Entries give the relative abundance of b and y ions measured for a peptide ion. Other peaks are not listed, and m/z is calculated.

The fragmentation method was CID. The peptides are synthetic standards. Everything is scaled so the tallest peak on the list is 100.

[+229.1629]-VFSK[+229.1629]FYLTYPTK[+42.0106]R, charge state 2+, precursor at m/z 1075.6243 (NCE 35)
329.239 10 b1
345.224 2 y2
446.272 2 y3
476.307 12 b2
543.325 45 y4
563.339 7 b3
615.868 14 b6 2+
672.410 17 b7 2+
706.388 34 y5
722.934 19 b8 2+
794.458 13 y10 2+
804.466 23 b9 2+
807.436 46 y6
837.974 24 y11 2+
852.992 4 b10 2+
903.516 12 b11 2+
911.509 79 y12 2+
920.520 82 y7
988.568 21 b12 2+
1067.665 3 b5
1083.583 25 y8
1230.729 100 b6
1343.813 46 b7
1444.860 40 b8
1587.910 13 y10
1607.924 33 b9
1674.942 23 y11
1704.977 2 b10
1806.024 6 b11
1822.010 42 y12
1976.130 15 b12

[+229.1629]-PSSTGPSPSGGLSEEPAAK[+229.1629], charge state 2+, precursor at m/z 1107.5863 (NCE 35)
376.276 23 y1
414.255 7 b2
447.313 16 y2
501.287 14 b3
518.350 3 y3
602.335 23 b4
615.403 100 y4
659.356 24 b5
729.885 2 y13 2+
744.445 19 y5
756.409 4 b6
778.412 2 y14 2+
806.923 6 y15 2+
843.441 37 b7
857.446 3 y16 2+
873.488 9 y6
900.962 1 y17 2+
940.494 4 b8
944.479 1 y18 2+
960.520 28 y7
1027.526 12 b9
1073.604 8 y8
1084.547 9 b10
1130.625 9 y9
1141.569 13 b11
1187.647 15 y10
1254.653 21 b12
1274.679 5 y11
1341.685 8 b13
1371.732 49 y12
1458.764 5 y13
1470.727 29 b14
1555.817 20 y14
1599.770 69 b15
1612.838 24 y15
1696.823 3 b16
1713.886 9 y16
1767.860 10 b17
1800.918 6 y17
1838.897 16 b18
1887.950 1 y18

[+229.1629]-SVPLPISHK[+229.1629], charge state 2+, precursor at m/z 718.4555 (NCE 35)
317.202 25 b1
376.276 16 y1
405.755 9 y5 2+
416.271 43 b2
510.824 7 y7 2+
513.323 15 b3
560.358 6 y8 2+
600.367 19 y3
626.407 29 b4
723.460 1 b5
810.503 48 y5
836.544 8 b6
923.588 10 y6
1020.640 100 y7
1060.635 7 b8
1119.709 6 y8

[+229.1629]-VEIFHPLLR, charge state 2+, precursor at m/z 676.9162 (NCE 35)
249.674 1 y4 2+
288.203 10 y2
318.203 3 y5 2+
329.239 42 b1
391.737 5 y6 2+
401.287 11 y3
428.250 47 b5 2+
448.279 11 y7 2+
458.281 78 b2
476.776 33 b6 2+
498.340 58 y4
512.801 43 y8 2+
533.318 80 b7 2+
571.365 56 b3
589.860 52 b8 2+
635.399 44 y5
718.434 77 b4
782.467 58 y6
855.493 98 b5
895.551 82 y7
952.545 60 b6
1024.594 100 y8
1065.629 32 b7
1178.714 83 b8